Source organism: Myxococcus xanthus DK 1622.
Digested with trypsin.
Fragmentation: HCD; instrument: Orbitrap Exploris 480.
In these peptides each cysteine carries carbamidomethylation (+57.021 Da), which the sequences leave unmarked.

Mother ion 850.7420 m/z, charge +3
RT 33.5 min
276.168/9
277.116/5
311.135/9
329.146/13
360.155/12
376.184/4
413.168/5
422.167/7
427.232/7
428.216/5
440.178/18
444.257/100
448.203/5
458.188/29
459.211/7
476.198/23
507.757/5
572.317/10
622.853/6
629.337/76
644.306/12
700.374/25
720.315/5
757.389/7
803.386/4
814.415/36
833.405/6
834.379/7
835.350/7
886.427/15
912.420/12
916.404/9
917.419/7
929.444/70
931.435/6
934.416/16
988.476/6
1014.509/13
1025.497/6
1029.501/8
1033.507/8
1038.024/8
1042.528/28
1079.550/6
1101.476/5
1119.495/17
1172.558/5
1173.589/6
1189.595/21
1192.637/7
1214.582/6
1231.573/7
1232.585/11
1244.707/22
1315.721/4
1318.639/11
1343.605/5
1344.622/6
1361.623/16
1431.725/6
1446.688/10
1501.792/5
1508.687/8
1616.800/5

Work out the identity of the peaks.
276.168 [y2], 277.116 [int(EF)], 329.146 [b4-18], 360.155 [int(PFD)], 376.184 [int(FID)], 427.232 [y4-17], 428.216 [int(GQLE)], 444.257 [y4], 448.203 [a5], 458.188 [b5-18], 476.198 [b5], 572.317 [y5], 629.337 [y6], 644.306 [int(PFDVGQ)], 700.374 [y7], 720.315 [b7], 814.415 [y8], 835.350 [b8], 912.420 [y9-17], 916.404 [b9-18], 929.444 [y9], 934.416 [b9], 1025.497 [y10-17], 1029.501 [y19-17(2+)], 1038.024 [y19(2+)], 1042.528 [y10], 1101.476 [b11-18], 1119.495 [b11], 1172.558 [y11-17], 1189.595 [y11], 1214.582 [b12-18], 1232.585 [b12], 1318.639 [y12], 1343.605 [b13-18], 1361.623 [b13], 1431.725 [y13], 1508.687 [b14], 1616.800 [y15]

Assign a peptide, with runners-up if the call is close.
SGTTEPFDVGQLEFIDNAGQPATR - 99%

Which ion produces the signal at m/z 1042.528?
m/z 1042.528 corresponds to y10, i.e. the last 10 residues (IDNAGQPATR), charge 1+.